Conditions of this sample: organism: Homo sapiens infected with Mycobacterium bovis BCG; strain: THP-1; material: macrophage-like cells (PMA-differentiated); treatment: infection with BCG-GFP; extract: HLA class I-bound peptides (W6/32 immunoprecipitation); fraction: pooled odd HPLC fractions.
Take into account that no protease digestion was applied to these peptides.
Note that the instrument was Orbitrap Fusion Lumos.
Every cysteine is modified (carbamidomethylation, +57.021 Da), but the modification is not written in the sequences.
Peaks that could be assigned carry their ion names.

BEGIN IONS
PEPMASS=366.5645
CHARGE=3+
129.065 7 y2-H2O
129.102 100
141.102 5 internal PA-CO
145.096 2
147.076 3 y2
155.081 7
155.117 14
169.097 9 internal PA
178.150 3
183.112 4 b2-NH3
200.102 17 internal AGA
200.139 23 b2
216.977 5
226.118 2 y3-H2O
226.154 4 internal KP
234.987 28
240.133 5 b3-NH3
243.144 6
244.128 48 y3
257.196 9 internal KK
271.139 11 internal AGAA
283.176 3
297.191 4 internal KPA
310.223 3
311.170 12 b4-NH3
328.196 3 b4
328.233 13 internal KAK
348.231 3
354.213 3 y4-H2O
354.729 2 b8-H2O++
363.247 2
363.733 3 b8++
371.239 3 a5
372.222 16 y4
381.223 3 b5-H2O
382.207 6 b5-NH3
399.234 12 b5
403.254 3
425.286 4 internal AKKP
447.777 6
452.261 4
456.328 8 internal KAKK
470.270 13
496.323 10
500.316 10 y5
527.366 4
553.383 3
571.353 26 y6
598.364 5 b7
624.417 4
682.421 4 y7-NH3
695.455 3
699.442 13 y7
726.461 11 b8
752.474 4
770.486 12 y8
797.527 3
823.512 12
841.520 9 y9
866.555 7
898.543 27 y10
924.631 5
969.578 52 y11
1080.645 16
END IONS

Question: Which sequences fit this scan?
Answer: KAGAAKAKKPAG
Conf.: 99%
Could also be: n/a